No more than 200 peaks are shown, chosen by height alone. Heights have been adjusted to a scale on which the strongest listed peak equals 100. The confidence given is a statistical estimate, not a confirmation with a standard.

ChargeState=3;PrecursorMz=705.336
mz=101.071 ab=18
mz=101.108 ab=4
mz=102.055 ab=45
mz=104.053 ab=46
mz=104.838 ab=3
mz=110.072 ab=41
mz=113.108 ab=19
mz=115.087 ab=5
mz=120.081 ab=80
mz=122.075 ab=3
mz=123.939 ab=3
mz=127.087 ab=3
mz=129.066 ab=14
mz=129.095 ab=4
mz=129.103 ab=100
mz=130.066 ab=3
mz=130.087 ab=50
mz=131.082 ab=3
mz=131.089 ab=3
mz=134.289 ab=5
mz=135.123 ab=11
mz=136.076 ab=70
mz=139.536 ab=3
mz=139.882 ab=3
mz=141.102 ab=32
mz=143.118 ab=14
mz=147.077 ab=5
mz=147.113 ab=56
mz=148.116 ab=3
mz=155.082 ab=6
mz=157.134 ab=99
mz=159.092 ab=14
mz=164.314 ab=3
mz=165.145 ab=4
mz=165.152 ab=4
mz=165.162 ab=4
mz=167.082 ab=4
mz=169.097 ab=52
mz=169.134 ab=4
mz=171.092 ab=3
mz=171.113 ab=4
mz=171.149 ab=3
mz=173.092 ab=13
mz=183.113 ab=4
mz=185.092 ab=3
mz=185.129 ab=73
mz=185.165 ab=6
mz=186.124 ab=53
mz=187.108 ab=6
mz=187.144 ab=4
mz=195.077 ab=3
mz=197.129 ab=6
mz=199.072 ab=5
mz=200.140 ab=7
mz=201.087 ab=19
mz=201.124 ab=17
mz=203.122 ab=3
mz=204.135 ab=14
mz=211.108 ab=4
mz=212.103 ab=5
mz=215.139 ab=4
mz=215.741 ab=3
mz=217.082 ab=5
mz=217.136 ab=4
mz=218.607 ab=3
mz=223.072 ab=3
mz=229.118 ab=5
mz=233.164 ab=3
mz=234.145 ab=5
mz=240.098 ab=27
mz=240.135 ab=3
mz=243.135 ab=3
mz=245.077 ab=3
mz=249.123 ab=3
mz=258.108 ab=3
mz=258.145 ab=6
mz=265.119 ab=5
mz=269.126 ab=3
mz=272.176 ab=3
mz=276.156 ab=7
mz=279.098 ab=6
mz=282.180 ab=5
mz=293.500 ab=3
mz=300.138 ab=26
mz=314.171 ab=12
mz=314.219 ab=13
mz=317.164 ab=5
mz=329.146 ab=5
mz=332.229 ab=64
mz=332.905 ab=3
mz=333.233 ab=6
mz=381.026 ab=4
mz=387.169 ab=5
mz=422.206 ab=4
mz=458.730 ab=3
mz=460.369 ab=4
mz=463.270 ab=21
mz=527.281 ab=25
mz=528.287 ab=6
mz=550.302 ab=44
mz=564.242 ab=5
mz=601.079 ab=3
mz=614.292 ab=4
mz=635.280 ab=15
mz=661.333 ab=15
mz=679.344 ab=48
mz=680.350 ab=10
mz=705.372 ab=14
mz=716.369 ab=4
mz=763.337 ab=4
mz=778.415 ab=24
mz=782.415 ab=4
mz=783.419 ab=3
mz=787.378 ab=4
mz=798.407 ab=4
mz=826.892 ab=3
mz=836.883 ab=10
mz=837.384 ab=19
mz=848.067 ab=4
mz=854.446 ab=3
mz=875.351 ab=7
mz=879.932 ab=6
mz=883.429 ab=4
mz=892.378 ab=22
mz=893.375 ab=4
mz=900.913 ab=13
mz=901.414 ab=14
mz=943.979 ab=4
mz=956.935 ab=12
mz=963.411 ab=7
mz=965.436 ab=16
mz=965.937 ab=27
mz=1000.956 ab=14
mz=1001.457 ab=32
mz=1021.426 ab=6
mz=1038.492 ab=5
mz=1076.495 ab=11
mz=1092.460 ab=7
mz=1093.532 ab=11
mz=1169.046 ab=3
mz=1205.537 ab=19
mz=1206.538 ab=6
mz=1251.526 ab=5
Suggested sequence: LAEQAERYDEMVESMK(+57.02)K 65% / LAEQAERYDEMVESMKK(+57.02) 5%
The site of the modification is ambiguous.
Measured neutral mass: 2112.986 Da
Fragment matches (first sequence): 129.103 y1-H2O, 157.134 a2, 185.129 b2, 136.076 immonium Y, 332.229 y2, 147.113 y1, 130.087 y1-NH3, 679.344 y5, 104.053 immonium M, 102.055 immonium E, 550.302 y4, 1001.457 y16^2 M+1, 240.098 internal EQ-H2O, 965.937 y15^2 M+1, 778.415 y6, 463.270 y3, 201.087 internal AE, 837.384 y13^2 M+1, 1205.537 b10, 101.071 immonium Q, 201.124 internal VE-CO, 965.436 y15^2, 661.333 y5-H2O, 901.414 y14^2 M+1, 1000.956 y16^2, 314.219 y2-H2O, 173.092 internal AE-CO, 900.913 y14^2, 956.935 y15-NH3^2, 314.171 b3, 1076.495 b9, 836.883 y13^2, 680.350 y5 M+1, 279.098 internal YD, 1206.538 b10 M+1, 333.233 y2 M+1, 1038.492 y8, 229.118 internal VE, 564.242 internal ERYD, 329.146 internal AEQ, 317.164 internal MK(+57.02), 199.072 internal ES-H2O, 217.082 internal ES, 101.108 immonium K, 211.108 internal VE-H2O, 798.407 b7, 245.077 internal DE, 258.108 internal EQ, 131.089 y1-NH3 M+1, 148.116 y1 M+1

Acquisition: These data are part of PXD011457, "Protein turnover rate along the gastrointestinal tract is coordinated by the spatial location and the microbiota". The biological material was derived from Mus musculus. Sample conditions: fraction: SAX fraction pH 3. The digestion used trypsin. Precursors were fragmented using HCD.